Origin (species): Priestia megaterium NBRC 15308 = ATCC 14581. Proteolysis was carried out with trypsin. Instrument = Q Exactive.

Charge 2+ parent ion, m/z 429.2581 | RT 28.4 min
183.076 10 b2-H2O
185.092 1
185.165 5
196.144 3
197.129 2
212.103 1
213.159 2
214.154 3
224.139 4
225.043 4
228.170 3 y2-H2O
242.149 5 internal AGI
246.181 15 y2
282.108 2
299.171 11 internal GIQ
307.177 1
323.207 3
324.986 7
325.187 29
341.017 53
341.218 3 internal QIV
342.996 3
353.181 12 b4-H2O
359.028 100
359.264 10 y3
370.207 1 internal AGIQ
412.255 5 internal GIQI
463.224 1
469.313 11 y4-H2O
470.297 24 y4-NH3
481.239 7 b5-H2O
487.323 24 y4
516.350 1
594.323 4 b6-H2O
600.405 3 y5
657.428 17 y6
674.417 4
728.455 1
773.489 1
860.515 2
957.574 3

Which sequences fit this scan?
EAGIQIVK
Conf.: confident, 99%

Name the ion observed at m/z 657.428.
Peak m/z 657.428 -> y6: the last 6 residues (GIQIVK), charge 1+.

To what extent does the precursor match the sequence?
With a calculated m/z of 429.2582, the error comes to -0.2 ppm.